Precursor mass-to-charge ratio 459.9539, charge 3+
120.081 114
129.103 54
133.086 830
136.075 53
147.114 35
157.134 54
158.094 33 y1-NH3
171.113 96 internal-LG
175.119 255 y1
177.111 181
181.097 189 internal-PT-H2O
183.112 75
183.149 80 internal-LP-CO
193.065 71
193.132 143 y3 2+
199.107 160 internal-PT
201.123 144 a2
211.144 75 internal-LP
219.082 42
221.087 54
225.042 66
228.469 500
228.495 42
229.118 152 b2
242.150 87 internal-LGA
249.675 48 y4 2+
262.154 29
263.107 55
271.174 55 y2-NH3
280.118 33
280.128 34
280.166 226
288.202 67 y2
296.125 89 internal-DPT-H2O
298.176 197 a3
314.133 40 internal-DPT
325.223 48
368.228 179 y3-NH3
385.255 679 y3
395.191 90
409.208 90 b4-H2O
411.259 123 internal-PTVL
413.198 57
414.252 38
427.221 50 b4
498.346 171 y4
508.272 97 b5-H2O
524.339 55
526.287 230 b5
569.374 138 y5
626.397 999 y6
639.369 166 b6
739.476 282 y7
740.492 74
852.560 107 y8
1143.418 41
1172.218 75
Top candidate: IDPTVLLGALPLR [99%]
PTMs: none
Chemical formula: C64H112N16O17
Share of listed intensity explained: 63%
Cleavages seen: 10 of 12
Observed mass: 1376.840 Da
Order not shown by the fragments: I1-D2, P3-T4

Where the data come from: This sample is of Homo sapiens origin. Recorded for this sample: strain: HEK-293T; material: nuclear extract; extract: mNeonGreen-Trap immunoprecipitation. The proteins were cleaved with trypsin. Instrument used: Orbitrap Exploris 480. Fragmentation used: HCD.